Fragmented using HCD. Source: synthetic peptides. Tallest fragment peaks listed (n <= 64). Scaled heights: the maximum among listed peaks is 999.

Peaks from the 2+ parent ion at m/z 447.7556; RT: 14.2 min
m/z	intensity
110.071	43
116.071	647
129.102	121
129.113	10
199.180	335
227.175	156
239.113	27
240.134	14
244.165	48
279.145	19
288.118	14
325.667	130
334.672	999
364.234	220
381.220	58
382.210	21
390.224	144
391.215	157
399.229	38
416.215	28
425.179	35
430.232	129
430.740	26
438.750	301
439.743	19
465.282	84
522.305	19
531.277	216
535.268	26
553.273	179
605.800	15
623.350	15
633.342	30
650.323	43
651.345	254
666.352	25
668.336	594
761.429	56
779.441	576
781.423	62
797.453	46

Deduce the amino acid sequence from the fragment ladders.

Precursor at m/z 447.7556 and 2+, hence neutral mass 893.497 Da.

Beginning at water plus a proton (19.018), read the y ions from the C-terminus:
y1 116.071: +97.053 = P
y2 244.165: +128.094 = K
y ion 430.232: +186.067 = a gap that may be W, or A + D, or E + G (this step gives no order)
y ion 531.277: +101.045 = T
y ion 668.336: +137.059 = H
y ion 781.423: +113.087 = L/I
Interval from the last y ion to the full peptide (MH+): 113.08 = L/I

b series read N-terminus first; origin at a proton (1.007):
b2 227.175: +226.168 = maybe L/I + L/I
b3 364.234: +137.059 = H
b4 465.282: +101.048 = T
b5 522.305: +57.023 = G
b6 651.345: +129.040 = E
b7 779.441: +128.096 = K
Last b -> MH+ - H2O (whole peptide): 97.05 = P

The matched sequence, IIHTGEKP, has a theoretical mass of 893.497 Da. These steps cannot tell L from I.

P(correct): 99%
Assigned peaks: immonium H = 110.071; y1 = 116.071; a2 = 199.180; b2 = 227.175; int(HT) = 239.113; y2 = 244.165; int(TGE) = 288.118; y6-H2O²⁺ = 325.667; y6²⁺ = 334.672; b3 = 364.234; b7-H2O²⁺ = 381.220; y7-H2O²⁺ = 382.210; b7²⁺ = 390.224; y7²⁺ = 391.215; int(TGEK) = 416.215; int(HTGE) = 425.179; y4 = 430.232; p-H2O²⁺ = 438.750; b4 = 465.282; b5 = 522.305; y5 = 531.277; a6 = 623.350; b6-H2O = 633.342; y6-H2O = 650.323; b6 = 651.345; y6 = 668.336; b7-H2O = 761.429; b7 = 779.441; y7 = 781.423